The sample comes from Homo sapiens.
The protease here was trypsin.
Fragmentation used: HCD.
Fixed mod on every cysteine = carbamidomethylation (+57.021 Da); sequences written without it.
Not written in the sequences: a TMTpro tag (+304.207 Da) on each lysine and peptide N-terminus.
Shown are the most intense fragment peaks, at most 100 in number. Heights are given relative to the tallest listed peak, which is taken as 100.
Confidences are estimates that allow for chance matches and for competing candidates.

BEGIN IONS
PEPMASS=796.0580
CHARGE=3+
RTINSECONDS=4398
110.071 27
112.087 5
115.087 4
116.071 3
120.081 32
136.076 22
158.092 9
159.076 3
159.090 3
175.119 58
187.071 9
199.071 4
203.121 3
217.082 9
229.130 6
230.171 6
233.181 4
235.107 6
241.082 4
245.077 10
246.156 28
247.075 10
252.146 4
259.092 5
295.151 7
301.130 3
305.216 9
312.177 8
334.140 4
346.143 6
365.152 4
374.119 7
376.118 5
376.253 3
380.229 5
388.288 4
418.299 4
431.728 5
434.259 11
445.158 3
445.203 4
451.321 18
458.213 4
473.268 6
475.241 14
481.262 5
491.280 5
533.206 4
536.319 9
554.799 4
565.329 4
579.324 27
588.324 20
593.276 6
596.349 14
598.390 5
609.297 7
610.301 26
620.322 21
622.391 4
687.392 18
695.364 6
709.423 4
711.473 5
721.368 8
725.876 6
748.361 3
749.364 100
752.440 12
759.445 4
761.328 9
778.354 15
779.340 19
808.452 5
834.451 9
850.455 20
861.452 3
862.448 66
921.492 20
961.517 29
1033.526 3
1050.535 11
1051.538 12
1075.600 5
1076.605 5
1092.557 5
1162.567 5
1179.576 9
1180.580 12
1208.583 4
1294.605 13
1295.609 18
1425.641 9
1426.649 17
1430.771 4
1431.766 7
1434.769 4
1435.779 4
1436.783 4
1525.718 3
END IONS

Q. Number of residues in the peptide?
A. The peptide is 17 residues long.

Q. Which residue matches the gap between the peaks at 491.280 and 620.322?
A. The separation is 129.042, consistent with glutamate (E) at residue mass 129.043.

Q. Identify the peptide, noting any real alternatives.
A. EGEELVMDEEAYVLYHR
Chance of being right: 99%

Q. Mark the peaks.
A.
immonium H	110.071
immonium R-NH3	112.087
immonium Y	136.076
y1-NH3	158.092
internal GE-CO	159.076
y1	175.119
internal GE	187.071
internal DE-CO	217.082
internal AY	235.107
internal EE-H2O	241.082
internal DE	245.077
internal MD	247.075
internal EE	259.092
y2-NH3	295.151
internal YH	301.130
tag ion	305.216
y2	312.177
internal VMD	346.143
internal DEE	374.119
internal MDE	376.118
b1	434.259
internal DEEA	445.158
y3-NH3	458.213
b2-H2O	473.268
y3	475.241
b2	491.280
y4	588.324
b3	620.322
y5	687.392
a4	721.368
b4	749.364
a5	834.451
y6	850.455
b5	862.448
y7	921.492
b6	961.517
y8	1050.535
y8 isotope	1051.538
b7	1092.557
y9	1179.576
y9 isotope	1180.580
y10	1294.605
y10 isotope	1295.609
y11	1425.641

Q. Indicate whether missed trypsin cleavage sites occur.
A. None.

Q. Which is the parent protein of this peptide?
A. Glutamate-rich WD repeat-containing protein 1 (GRWD1, Q9BQ67), residues 43 to 59.